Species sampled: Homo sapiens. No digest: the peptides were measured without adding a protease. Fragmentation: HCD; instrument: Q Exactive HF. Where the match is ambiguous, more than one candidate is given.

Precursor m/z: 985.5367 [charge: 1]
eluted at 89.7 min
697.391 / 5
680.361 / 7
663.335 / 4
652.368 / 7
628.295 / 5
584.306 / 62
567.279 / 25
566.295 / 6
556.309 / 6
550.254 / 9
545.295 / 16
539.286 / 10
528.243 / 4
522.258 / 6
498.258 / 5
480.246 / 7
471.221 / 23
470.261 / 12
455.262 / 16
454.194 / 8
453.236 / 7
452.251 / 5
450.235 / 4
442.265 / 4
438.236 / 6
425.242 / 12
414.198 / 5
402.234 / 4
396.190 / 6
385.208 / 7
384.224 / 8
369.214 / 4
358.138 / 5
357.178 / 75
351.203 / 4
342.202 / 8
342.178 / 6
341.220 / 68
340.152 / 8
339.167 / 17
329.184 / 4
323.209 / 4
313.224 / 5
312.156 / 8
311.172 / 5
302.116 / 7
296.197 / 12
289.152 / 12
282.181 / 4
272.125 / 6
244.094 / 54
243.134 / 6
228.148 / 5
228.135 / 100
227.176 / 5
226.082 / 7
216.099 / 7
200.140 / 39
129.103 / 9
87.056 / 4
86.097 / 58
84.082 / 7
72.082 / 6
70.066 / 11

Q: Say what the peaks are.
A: 289.152 y3 | 402.234 y4 | 228.135 b2 | 341.220 b3 | 455.262 b4 | 584.306 b5 | 697.391 b6 | 384.224 y4-18 | 385.208 y4-17 | 628.295 y6-17 | 438.236 b4-17 | 566.295 b5-18 | 567.279 b5-17 | 680.361 b6-17 | 87.056 a1 | 200.140 a2 | 313.224 a3 | 556.309 a5 | 216.099 NE-28 internal | 226.082 NE-18 internal | 227.176 LI internal | 243.134 EI internal | 244.094 NE internal | 339.167 INE-18 internal | 357.178 INE internal | 414.198 EING internal | 470.261 LINE internal | 471.221 NEIN internal | 72.082 immonium V | 86.097 immonium L/I

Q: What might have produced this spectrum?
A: NLINEINGV - 0.99

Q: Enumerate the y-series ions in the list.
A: y3 and y4.

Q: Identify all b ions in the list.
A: b2, b3, b4, b5 and b6.

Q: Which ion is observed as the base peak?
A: mz=228.135; ion=b2; description=the first 2 residues (NL), charge 1+

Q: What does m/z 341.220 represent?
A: The signal at m/z 341.220 corresponds to b3, namely the first 3 residues (NLI), charge 1+.